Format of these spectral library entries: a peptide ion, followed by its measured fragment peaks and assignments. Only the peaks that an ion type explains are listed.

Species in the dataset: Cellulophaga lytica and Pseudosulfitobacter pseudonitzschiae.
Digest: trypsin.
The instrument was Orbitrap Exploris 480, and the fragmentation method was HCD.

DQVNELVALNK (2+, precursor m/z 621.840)
129.102 0.19 (y1-H2O)
130.086 0.04 (y1-NH3)
147.113 0.12 (y1)
216.098 0.07 (a2)
226.082 0.09 (b2-H2O)
227.066 0.17 (b2-NH3)
244.093 1.00 (b2)
244.128 0.05 (y2-NH3)
261.156 0.23 (y2)
325.152 0.03 (b3-H2O)
343.161 0.14 (b3)
357.175 0.11 (int NEL)
374.241 0.14 (y3)
445.278 0.39 (y4)
456.245 0.11 (int VNEL)
544.346 0.23 (y5)
555.323 0.04 (y10-H2O^2)
586.245 0.06 (b5)
657.432 0.20 (y6)
786.474 0.15 (y7)
883.487 0.06 (y8-NH3)
900.516 0.51 (y8)
999.585 0.38 (y9)
Assignment confidence: confident, 99%

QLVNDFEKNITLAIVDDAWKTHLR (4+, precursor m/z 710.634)
101.071 0.17 (a1)
120.081 0.27 (immonium F)
159.092 0.18 (immonium W)
175.119 0.24 (y1)
214.155 0.56 (a2)
242.150 0.20 (b2)
526.309 0.31 (y4)
571.293 0.26 (y9^2)
592.796 0.21 (b10-NH3^2)
620.826 0.39 (y10^2)
654.395 0.21 (y5)
677.364 0.19 (y11^2)
677.870 0.21 (y11^2 iso1)
706.132 0.69 (p-H2O^4)
706.381 0.91 (p-NH3^4)
712.889 1.00 (y12^2)
769.429 0.47 (y13^2)
819.950 0.79 (y14^2)
833.782 0.22 (y21^3)
846.407 0.21 (b7)
866.795 0.47 (y22^3)
1141.571 0.37 (y9)
1240.624 0.33 (y10)
1241.645 0.25 (y21-NH3^2)
Assignment confidence: confident, 99%

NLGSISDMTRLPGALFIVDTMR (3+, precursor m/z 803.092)
120.081 0.09 (immonium F)
175.119 0.04 (y1)
200.139 0.61 (a2)
211.108 0.02 (b2-NH3)
226.120 0.03 (int PGA)
228.134 0.28 (b2)
285.156 0.06 (b3)
354.177 0.08 (b4-H2O)
372.188 0.08 (b4)
407.207 0.13 (y3)
467.263 0.03 (b5-H2O)
522.236 0.05 (y4)
610.326 0.03 (y11^2)
621.305 0.12 (y5)
707.371 0.03 (b14^2)
734.388 0.11 (y6)
744.926 0.03 (y13^2)
745.431 0.03 (y13^2 iso1)
795.448 0.06 (y14^2)
860.967 0.13 (y15^2)
881.459 0.11 (y7)
918.478 0.11 (y16^2)
961.996 0.49 (y17^2)
994.540 0.04 (y8)
1018.541 0.18 (y18^2)
1062.057 0.21 (y19^2)
1081.564 0.06 (y20-H2O^2)
1090.572 1.00 (y20^2)
1122.606 0.03 (y10)
1147.114 0.03 (y21^2)
1188.611 0.04 (b11)
1219.651 0.12 (y11)
Assignment confidence: confident, 99%